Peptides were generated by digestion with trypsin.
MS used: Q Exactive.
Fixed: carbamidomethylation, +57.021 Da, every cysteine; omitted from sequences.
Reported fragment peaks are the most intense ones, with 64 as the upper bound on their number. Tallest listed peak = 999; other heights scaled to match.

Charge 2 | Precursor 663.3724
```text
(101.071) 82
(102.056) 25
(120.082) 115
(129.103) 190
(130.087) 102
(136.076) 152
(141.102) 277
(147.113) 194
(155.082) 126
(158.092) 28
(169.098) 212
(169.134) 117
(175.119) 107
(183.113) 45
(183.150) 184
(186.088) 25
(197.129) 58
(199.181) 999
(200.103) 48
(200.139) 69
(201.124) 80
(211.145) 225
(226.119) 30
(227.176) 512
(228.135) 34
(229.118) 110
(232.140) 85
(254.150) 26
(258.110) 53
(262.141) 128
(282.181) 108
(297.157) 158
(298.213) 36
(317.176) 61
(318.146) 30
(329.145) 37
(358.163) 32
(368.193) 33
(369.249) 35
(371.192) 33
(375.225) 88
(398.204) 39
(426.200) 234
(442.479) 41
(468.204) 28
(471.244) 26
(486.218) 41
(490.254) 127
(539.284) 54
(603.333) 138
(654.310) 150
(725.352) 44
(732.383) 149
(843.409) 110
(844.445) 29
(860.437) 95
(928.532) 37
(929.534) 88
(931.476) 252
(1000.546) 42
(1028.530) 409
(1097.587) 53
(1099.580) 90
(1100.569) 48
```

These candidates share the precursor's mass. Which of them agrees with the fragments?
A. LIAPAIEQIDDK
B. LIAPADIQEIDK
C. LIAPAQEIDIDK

Answer: C
Matched b and y ions: 9 for A, 9 for B and 11 for C.

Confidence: 99%
Assignments: immonium Q (101.071), immonium E (102.056), y1-H2O (129.103), y1-NH3 (130.087), AP-CO internal (141.102), y1 (147.113), AP internal (169.098), a2 (199.181), AQ internal (200.103), ID-CO internal (201.124), b2 (227.176), ID internal (229.118), QE internal (258.110), y2 (262.141), IAP internal (282.181), PAQ internal (297.157), b3 (298.213), AQE internal (329.145), EID internal (358.163), APAQ internal (368.193), QEI internal (371.192), y3 (375.225), PAQE internal (426.200), EIDI internal (471.244), QEID internal (486.218), y4 (490.254), PAQEI internal (539.284), y5 (603.333), PAQEID internal (654.310), y6 (732.383), y7-NH3 (843.409), y7 (860.437), y8 (931.476), y9 (1028.530)